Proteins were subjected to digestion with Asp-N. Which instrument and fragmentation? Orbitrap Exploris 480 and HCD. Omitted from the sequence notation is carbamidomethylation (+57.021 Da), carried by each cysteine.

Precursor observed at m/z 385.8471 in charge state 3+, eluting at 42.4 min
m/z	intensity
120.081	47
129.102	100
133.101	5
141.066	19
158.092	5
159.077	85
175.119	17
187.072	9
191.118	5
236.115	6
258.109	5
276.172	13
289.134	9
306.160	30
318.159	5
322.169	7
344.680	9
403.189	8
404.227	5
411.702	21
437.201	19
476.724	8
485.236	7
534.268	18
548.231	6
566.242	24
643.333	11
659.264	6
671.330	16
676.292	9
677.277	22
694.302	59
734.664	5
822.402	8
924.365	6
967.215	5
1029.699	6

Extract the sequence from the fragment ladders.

Converting the precursor at m/z 385.8471 (3+) to neutral mass gives 1154.519 Da.

y ions in order from the C-terminus, measured from water plus a proton (19.018):
y1 175.119: +156.101 = R
y2 306.160: +131.041 = M
y3 437.201: +131.041 = M
y4 566.242: +129.041 = E
y5 694.302: +128.060 = Q
y6 822.402: +128.100 = K
How far from the last y ion to MH+? 333.12 = a gap, perhaps M(+15.99) + W

What the steps support is <333.12>KQEMMR; they leave the rest open.

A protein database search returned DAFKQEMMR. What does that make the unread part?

333.12: DAF, 333.132 by calculation
Calculated mass 1154.521 Da; observed 1154.519 Da.

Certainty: 0.99
Fragment assignments:
mz,ion
120.081,imm. F
158.092,y1-NH3
159.077,a2
175.119,y1
187.072,b2
258.109,QE internal
276.172,FK internal
289.134,y2-NH3
306.160,y2
403.189,y6-NH3^2
404.227,FKQ internal
411.702,y6^2
437.201,y3
476.724,y7-NH3^2
485.236,y7^2
548.231,y4-H2O
566.242,y4
676.292,y5-H2O
677.277,y5-NH3
694.302,y5
822.402,y6